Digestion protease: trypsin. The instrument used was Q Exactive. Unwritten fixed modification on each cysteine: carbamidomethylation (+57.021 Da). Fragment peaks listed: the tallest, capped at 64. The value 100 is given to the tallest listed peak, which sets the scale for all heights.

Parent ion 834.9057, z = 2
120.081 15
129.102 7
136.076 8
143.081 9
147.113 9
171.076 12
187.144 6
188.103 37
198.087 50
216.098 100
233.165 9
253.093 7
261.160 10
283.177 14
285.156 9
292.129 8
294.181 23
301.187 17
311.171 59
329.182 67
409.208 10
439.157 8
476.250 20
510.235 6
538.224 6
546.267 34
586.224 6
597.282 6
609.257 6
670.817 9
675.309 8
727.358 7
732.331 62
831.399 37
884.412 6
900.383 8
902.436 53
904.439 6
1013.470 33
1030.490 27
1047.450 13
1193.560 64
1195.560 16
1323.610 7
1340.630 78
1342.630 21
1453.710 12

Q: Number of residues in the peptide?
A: Peptide length = 14 residues.

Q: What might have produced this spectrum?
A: NTIFYQAVGEHDFK
Estimated probability: 99%
Close rivals: n/a

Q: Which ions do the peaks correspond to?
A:
b2+ 216.10
y11+ 1340.63
b3+ 329.18
y10+ 1193.56
y6+ 732.33
b3-H2O+ 311.17
y8+ 902.44
b2-H2O+ 198.09
a2+ 188.10
y7+ 831.40
y4+ 546.27
y9-NH3+ 1013.47
y9+ 1030.49
y2+ 294.18
b4+ 476.25
a3+ 301.19
imm F 120.08
y12+ 1453.71
internal IF 261.16
y3+ 409.21
y1+ 147.11
y11++ 670.82
internal IF-CO 233.17
imm Y 136.08
internal GEHD 439.16
y5+ 675.31
internal YQ 292.13
internal HD 253.09
y11-NH3+ 1323.61
y1-H2O+ 129.10
y12++ 727.36
internal FYQA 510.24
y10++ 597.28

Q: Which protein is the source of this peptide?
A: Vitellogenin-A2 (P18709), residues 1015 to 1028 (other genes whose proteins hold it: 1).

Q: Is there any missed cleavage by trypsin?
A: It has none.

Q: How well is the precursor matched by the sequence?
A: Error in ppm: +1.5 (calculated m/z 834.9045).

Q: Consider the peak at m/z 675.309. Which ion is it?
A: The peak at m/z 675.309 is assigned to y5+, which represents the last 5 residues (EHDFK), charge 1+.